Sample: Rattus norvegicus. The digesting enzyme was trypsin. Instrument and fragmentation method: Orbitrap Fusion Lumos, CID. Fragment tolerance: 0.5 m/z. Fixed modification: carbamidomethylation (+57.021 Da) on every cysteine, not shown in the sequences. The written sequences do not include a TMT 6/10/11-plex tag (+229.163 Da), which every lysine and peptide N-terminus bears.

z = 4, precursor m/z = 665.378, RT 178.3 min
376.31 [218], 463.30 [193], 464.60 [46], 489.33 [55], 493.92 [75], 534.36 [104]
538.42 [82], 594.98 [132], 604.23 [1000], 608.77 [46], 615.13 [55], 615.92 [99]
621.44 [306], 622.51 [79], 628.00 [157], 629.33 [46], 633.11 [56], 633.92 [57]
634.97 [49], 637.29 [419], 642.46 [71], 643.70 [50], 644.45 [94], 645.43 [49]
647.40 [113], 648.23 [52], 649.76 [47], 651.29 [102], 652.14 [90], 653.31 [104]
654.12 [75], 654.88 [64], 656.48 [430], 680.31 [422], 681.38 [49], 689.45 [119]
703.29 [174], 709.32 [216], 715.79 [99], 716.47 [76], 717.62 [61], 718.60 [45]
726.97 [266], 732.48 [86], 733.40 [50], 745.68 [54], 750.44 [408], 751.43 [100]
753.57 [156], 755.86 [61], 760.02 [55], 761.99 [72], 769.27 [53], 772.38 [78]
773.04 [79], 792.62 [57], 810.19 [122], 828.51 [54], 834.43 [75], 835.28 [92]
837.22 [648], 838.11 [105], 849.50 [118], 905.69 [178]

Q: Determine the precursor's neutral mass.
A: It comes to 2657.483 Da, via (m/z − 1.00728) × 4.

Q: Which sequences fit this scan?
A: DILKFPEELEHVESASK 99%

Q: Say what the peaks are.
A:
376.31	y1
463.30	y2
534.36	y3
538.42	b5 2+
604.23	b11 3+
621.44	y4
622.51	y4 iso1
637.29	b12 3+
680.31	b13 3+
715.79	b8 2+
750.44	y5
751.43	y5 iso1
792.62	y12 2+
837.22	b10 2+
849.50	y6
905.69	b11 2+

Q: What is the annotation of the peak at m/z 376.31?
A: That peak, m/z 376.31, is y1: the last residue (K), charge 1+.

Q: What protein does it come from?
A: Diaphanous-related formin 2 (Diaph2, A0A8I5ZUN2), residues 890 to 906; it is shared, with other genes numbering 1.

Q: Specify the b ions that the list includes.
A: b5, b8, b10, b11, b12 and b13.

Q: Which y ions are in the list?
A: y1, y2, y3, y4, y5, y6 and y12.